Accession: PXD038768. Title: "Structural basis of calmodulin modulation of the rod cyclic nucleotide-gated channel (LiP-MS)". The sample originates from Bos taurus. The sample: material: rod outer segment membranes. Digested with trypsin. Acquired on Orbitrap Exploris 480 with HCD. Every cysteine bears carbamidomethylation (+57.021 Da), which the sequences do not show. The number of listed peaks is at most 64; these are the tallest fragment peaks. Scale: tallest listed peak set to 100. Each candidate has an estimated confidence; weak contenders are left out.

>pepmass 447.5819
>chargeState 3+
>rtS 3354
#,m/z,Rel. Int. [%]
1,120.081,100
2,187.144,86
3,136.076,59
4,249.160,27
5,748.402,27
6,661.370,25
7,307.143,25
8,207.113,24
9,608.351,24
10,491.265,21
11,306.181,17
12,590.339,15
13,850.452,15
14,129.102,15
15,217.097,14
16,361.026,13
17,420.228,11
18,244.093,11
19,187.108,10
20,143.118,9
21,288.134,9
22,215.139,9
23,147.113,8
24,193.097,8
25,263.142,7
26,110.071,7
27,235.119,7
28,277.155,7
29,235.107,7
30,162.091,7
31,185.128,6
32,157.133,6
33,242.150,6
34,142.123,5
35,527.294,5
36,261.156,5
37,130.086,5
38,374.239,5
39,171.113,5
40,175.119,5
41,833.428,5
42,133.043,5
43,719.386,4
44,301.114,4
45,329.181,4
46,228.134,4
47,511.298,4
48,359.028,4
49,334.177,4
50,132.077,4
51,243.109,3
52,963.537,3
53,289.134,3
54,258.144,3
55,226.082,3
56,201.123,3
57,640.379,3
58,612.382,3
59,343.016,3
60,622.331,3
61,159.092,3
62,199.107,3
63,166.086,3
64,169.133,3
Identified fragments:
* 110.071 = immonium H
* 129.102 = y1-H2O
* 130.086 = y1-NH3
* 136.076 = immonium Y
* 147.113 = y1
* 187.144 = a2
* 215.139 = b2
* 261.156 = y2
* 374.239 = y3
* 511.298 = y4
* 608.351 = y5
* 719.386 = y6-NH3
* 833.428 = y7-NH3
* 850.452 = y7
* 963.537 = y8
Rank 1: TIYLNQPHLNK [0.99]
Modified residues: none; Molecular formula: C61H97N17O17; Calculated monoisotopic mass: 1339.7248 Da; Error: -0.7 ppm; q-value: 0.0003; Precursor neutral mass: 1339.724 Da; Residues whose order the peaks leave open: T1-I2, N5-Q6
Another precursor seems to contribute: FSAVALCK (2+), giving b2 235.107, y2 307.143, y3 420.228, y4 491.265, y6 661.370, y7 748.402